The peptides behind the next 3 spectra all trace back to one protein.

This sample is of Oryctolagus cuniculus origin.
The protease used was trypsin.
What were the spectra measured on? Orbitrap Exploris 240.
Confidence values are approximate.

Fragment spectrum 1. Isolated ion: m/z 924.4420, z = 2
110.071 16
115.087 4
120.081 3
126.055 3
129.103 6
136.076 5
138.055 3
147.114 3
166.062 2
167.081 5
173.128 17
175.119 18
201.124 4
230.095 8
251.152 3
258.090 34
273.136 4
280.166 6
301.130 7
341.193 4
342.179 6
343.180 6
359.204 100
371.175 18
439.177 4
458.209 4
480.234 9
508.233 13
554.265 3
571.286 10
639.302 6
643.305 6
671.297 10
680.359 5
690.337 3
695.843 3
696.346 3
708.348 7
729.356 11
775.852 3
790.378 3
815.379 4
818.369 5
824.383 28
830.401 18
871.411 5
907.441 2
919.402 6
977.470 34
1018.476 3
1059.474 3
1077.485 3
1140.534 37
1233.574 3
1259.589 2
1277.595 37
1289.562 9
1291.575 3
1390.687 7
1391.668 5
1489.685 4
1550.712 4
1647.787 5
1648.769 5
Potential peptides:
- SLPC[Carbamidomethyl]IHYFTGTPDPSR [99%]
Labelled peaks: 359.204: y3, 1277.595: b11, 1140.534: y10, 977.470: y9, 258.090: int PC[Carbamidomethyl], 824.383: y14^2, 371.175: int LPC[Carbamidomethyl], 175.119: y1, 830.401: y8, 173.128: a2, 110.071: imm H, 508.233: int PC[Carbamidomethyl]IH, 729.356: y7, 571.286: b5, 671.297: int PC[Carbamidomethyl]IHY, 480.234: y9-18^2, 230.095: int PC[Carbamidomethyl]-28, 708.348: b6, 301.130: int HY, 1390.687: y12, 280.166: b3-18, 639.302: b11^2, 342.179: y3-17, 1647.787: y14, 818.369: int PC[Carbamidomethyl]IHYF, 871.411: b7, 680.359: a6, 136.076: imm Y, 341.193: y3-18, 458.209: b4, 273.136: int HY-28, 1489.685: b13, 201.124: b2, 1550.712: y13, 815.379: y14-18^2, 251.152: int IH, 775.852: y13^2, 696.346: y12^2 isotope, 120.081: imm F, 695.843: y12^2, 1018.476: b8, 690.337: b6-18, 554.265: y5-17, 1259.589: b11-18

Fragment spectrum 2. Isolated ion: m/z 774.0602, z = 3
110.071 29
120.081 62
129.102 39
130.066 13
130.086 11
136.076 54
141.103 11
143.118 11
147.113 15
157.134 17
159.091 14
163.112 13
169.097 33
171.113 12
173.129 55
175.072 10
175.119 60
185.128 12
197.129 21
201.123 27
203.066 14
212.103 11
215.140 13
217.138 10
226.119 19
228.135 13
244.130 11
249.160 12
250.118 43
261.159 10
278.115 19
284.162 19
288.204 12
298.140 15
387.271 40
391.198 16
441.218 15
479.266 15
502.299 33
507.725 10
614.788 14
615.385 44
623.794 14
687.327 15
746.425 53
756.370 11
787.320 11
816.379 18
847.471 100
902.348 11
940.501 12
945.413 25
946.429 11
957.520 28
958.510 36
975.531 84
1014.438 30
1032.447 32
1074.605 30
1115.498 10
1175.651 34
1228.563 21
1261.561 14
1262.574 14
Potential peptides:
- DSLDKQEESITVQTMIDVLR [99%]
Labelled peaks: 847.471: y7, 975.531: y8, 175.119: y1, 173.129: int SL-28, 746.425: y6, 615.385: y5, 387.271: y3, 958.510: y8-17, 1175.651: y10, 502.299: y4, 1032.447: b9, 1074.605: y9, 1014.438: b9-18, 957.520: y8-18, 201.123: int SL, 945.413: b8, 1228.563: b11-18, 197.129: int IT-18, 816.379: b7, 687.327: b6, 298.140: b3-18, 479.266: y8-18^2, 203.066: b2, 614.788: b11-18^2, 623.794: b11^2, 215.140: int IT, 228.135: int VQ, 288.204: y2, 244.130: int DK, 507.725: b9-18^2, 175.072: a2

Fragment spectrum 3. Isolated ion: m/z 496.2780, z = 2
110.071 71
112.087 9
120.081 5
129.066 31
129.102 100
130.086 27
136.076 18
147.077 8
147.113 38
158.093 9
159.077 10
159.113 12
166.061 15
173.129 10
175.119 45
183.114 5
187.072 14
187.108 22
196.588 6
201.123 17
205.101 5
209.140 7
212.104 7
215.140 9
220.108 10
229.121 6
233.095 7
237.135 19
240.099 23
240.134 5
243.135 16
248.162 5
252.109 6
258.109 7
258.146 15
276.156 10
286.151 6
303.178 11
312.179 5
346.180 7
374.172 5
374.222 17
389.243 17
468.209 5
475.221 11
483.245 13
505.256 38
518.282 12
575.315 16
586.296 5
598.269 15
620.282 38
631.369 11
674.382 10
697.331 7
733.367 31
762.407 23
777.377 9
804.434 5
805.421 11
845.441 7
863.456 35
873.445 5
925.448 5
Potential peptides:
- KTMLELEK [99%]
Labelled peaks: 129.102: y1-18, 147.113: y1, 863.456: y7, 130.086: y1-17, 762.407: y6, 389.243: y3, 258.146: y2-18, 518.282: y4, 631.369: y5, 276.156: y2, 845.441: b7, 586.296: b5-17
Likely also present: EQLDMAGAR, charge 2, m/z 495.74; its peaks: 175.119: y1, 258.109: b2, 303.178: y3, 505.256: y5, 620.282: y6, 733.367: y7

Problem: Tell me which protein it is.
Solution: Secernin 1 (SCRN1, A0A5F9CBZ6).

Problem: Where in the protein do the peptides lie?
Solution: DSLDKQEESITVQTMIDVLR (240-259), SLPCIHYFTGTPDPSR (287-302), KTMLELEK (370-377).

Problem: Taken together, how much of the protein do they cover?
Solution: Coverage: 44 of 414 residues, 11%.